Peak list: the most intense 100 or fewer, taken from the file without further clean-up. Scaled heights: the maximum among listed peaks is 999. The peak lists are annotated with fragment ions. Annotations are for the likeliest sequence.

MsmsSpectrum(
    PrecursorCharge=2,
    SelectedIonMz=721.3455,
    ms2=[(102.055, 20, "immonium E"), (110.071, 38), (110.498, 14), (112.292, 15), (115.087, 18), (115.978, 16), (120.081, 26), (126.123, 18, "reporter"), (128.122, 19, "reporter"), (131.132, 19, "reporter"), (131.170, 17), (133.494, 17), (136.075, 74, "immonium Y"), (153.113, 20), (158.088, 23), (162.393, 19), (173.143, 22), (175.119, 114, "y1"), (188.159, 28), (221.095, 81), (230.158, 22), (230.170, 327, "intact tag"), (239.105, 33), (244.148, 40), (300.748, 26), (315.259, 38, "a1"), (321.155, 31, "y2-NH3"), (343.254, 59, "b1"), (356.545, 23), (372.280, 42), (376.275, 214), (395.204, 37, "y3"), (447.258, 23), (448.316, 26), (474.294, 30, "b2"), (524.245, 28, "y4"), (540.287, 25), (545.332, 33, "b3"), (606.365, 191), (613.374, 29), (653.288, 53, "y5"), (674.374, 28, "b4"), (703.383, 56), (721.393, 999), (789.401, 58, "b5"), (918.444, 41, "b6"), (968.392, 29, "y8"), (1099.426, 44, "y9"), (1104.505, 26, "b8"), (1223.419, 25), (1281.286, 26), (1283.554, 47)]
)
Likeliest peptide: [TMT6plex]-LMAEDEEGYR
P(correct): 99%
Mods: a TMT 6/10/11-plex tag on the N-terminus; Chemical formula: C58[13C]4H97N14[15N]O22S; Precursor mass error: +0.5 ppm; Backbone bonds with an ion: 9 of 9

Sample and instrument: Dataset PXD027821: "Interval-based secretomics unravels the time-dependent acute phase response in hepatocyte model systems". Biological source: Homo sapiens. Sample conditions: material: secretome (cell culture supernatant). The protease here was trypsin. Run on Q Exactive.